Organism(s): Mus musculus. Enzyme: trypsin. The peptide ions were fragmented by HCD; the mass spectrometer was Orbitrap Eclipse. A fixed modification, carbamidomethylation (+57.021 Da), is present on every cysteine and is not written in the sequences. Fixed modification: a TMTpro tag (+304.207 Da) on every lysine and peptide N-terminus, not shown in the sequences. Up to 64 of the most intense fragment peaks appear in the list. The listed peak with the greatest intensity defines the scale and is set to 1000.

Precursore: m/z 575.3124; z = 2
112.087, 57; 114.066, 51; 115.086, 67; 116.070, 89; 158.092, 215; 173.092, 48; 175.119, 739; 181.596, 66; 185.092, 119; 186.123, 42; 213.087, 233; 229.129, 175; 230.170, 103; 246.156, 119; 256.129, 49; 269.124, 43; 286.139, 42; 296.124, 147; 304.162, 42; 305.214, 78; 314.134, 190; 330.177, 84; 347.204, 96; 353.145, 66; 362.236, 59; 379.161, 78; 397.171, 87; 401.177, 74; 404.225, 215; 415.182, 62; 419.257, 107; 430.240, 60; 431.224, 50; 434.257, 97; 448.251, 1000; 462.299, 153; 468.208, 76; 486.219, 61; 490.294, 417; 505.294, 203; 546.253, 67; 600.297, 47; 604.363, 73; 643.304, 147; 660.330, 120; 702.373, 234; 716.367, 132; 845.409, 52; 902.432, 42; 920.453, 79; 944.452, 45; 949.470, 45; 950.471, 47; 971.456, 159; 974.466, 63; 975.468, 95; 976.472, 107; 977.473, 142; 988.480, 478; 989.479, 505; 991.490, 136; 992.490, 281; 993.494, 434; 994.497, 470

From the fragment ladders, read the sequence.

A neutral mass of 1148.610 Da follows from the precursor at m/z 575.3124 with charge 2+.

y series, read from the C-terminus, beginning at water plus a proton (19.018):
y1 175.119: +156.101 = R
y2 304.162: +129.043 = E
y 716.367: +412.205 = residues left unassigned
Interval from the last y ion to the full peptide (MH+): 433.25 = E with the terminal +304.21

In the b series, reading runs from the N-terminus and begins at a proton (1.007):
b1 434.257: +433.250 = E with the terminal +304.21
b2 505.294: +71.037 = A
b3 604.363: +99.069 = V

Given the precursor mass, the b ion at 604.363 and the y ion at 304.162 break bonds that are 242.10 apart: a gap that may be N + Q (this step gives no order)

Combined: EAV{242.10}ER. These steps give only the mass of each gap.

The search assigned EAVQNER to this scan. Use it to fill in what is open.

- QN: calculated 242.102, observed 242.10
Peptide mass: 1148.611 Da (calculated).

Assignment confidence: fairly high, 95%
Peaks accounted for:
  175.119 y(1) +R
  304.162 y(2) +E
  716.367 y(6)
  434.257 b(1) +E
  505.294 b(2) +A
  604.363 b(3) +V
  158.092 y(1)-NH3
  401.177 y(3)-NH3
  112.087 immonium R-NH3
  305.214 cleaved tag